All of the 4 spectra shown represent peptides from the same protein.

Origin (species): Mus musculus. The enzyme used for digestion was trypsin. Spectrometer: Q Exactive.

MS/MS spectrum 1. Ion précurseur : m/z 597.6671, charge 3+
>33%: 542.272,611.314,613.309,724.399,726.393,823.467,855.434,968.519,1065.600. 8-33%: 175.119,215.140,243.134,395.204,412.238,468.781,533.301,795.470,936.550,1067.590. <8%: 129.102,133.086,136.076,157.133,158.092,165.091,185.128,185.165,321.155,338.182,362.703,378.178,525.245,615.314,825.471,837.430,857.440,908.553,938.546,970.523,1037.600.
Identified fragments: 175.12 = y1+; 338.18 = y2+; 395.20 = y3+; 542.27 = y4+; 613.31 = y5+; 726.39 = y6+; 855.43 = y7+; 968.52 = y8+; 1067.59 = y9+; 611.31 = b5+; 724.40 = b6+; 362.70 = b6++; 823.47 = b7+; 412.24 = b7++; 936.55 = b8+; 468.78 = b8++; 1065.60 = b9+; 533.30 = b9++; 158.09 = y1-NH3+; 321.16 = y2-NH3+; 378.18 = y3-NH3+; 525.25 = y4-NH3+; 837.43 = y7-H2O+; 795.47 = a7+; 908.55 = a8+; 1037.60 = a9+; 157.13 = internal LA-CO; 185.13 = internal LA; 215.14 = internal IE-CO; 243.13 = internal IE; 136.08 = imm(Y)
Leading candidate: RPIEDLVLELAFGYR (confidence 99%)

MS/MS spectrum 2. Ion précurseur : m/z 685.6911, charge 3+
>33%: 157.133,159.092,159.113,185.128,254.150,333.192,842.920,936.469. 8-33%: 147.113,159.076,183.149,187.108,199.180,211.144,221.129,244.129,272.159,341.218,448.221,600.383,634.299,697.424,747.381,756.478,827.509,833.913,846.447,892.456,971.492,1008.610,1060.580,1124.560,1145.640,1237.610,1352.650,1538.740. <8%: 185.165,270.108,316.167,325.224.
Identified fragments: 147.11 = y1+; 333.19 = y2+; 448.22 = y3+; 634.30 = y4+; 747.38 = y5+; 846.45 = y6+; 1060.58 = y8+; 842.92 = y14++; 892.46 = y15++; 971.49 = y17++; 185.13 = b2+; 272.16 = b3+; 316.17 = y2-NH3+; 833.91 = y14-H2O++; 254.15 = b3-H2O+; 157.13 = a2+; 159.08 = internal AS; 159.11 = internal SV-CO; 187.11 = internal SV; 244.13 = internal SVG; 159.09 = imm(W)
Leading candidate: LASVGIDDSHTIVLWDWK (confidence 99%)

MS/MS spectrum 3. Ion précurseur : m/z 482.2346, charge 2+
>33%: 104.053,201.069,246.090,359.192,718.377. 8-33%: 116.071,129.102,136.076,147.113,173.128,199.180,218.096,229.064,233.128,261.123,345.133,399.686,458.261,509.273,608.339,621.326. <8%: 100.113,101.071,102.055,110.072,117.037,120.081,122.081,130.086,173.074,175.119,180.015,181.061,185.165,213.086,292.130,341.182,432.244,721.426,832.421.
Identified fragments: 147.11 = y1+; 359.19 = y3+; 458.26 = y4+; 621.33 = y5+; 718.38 = y6+; 832.42 = y7+; 246.09 = b2+; 129.10 = y1-H2O+; 130.09 = y1-NH3+; 341.18 = y3-H2O+; 229.06 = b2-NH3+; 218.10 = a2+; 213.09 = internal PD; 233.13 = internal PY-CO; 261.12 = internal PY; 104.05 = imm(M); 136.08 = imm(Y)
Leading candidate: MNPYVPDK (confidence 99%)

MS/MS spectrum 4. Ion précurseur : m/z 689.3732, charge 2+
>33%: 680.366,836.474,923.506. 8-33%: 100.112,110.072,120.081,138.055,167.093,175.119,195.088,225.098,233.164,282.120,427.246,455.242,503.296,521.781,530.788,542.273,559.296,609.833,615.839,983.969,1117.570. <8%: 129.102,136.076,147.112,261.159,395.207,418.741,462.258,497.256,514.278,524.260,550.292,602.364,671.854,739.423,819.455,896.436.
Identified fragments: 175.12 = y1+; 503.30 = y4+; 602.36 = y5+; 739.42 = y6+; 836.47 = y7+; 418.74 = y7++; 923.51 = y8+; 462.26 = y8++; 530.79 = y9++; 559.30 = y10++; 615.84 = y11++; 261.16 = b2+; 455.24 = b4+; 542.27 = b5+; 819.46 = y7-NH3+; 521.78 = y9-H2O++; 550.29 = y10-H2O++; 524.26 = b5-H2O+; 233.16 = a2+; 427.25 = a4+; 514.28 = a5+; 680.37 = precursor-H2O++; 167.09 = internal GH-CO; 195.09 = internal GH; 225.10 = internal HS; 282.12 = internal GHS; 395.21 = internal LGHS; 110.07 = imm(H); 120.08 = imm(F)
Leading candidate: FLGHSPHVTNIR (confidence 99%)

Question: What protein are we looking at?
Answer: Echinoderm microtubule-associated protein-like 5 (Eml5, Q8BQM8).